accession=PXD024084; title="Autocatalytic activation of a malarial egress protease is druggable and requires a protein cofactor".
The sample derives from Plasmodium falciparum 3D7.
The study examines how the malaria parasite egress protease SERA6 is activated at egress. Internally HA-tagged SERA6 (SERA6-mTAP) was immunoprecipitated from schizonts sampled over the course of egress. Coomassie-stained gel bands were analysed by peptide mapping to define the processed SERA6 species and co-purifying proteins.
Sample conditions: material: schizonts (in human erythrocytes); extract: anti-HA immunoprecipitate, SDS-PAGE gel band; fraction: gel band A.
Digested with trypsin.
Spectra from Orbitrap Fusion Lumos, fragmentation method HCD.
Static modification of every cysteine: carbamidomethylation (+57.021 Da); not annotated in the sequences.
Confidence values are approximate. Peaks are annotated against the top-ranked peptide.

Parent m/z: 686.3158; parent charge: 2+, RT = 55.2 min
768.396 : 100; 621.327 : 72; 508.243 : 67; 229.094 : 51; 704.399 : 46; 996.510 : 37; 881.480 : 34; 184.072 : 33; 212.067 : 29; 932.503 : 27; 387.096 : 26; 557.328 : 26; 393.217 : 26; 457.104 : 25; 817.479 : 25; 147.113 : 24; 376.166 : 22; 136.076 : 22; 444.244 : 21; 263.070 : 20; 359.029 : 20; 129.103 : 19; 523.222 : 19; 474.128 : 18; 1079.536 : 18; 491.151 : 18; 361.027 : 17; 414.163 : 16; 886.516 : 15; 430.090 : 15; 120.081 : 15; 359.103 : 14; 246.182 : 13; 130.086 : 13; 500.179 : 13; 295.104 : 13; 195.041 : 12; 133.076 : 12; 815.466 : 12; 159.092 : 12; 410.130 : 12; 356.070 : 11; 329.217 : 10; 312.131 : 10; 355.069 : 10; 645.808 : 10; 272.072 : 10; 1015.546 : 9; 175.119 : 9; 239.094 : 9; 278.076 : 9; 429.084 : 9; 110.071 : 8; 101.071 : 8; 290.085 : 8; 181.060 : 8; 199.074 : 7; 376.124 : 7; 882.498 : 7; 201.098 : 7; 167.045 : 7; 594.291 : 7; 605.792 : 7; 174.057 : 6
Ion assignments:
m/z 147.113: y1
m/z 246.182: y2
m/z 393.217: y3
m/z 508.243: y4
m/z 621.327: y5
m/z 768.396: y6
m/z 881.480: y7
m/z 996.510: y8
m/z 229.094: b2
m/z 376.124: b3
m/z 491.151: b4
m/z 129.103: y1-H2O
m/z 130.086: y1-NH3
m/z 329.217: y3-CH4SO
m/z 444.244: y4-CH4SO
m/z 557.328: y5-CH4SO
m/z 704.399: y6-CH4SO
m/z 817.479: y7-CH4SO
m/z 932.503: y8-CH4SO
m/z 212.067: b2-NH3
m/z 312.131: b3-CH4SO
m/z 359.103: b3-NH3
m/z 474.128: b4-NH3
m/z 201.098: a2
m/z 263.070: M[Oxidation]D internal
m/z 523.222: M[Oxidation]DLF internal
m/z 120.081: immonium F
Assignment: NNM[Oxidation]DLFIDM[Oxidation]VK
ID confidence: near certain
Mods: oxidation on M3 and oxidation on M9; Chemical formula: C58H94N14O20S2; Explained intensity: 62%; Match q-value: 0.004; Source protein: Serine-repeat antigen protein 6 (SERA6, Q9TY96); Residues: 761-771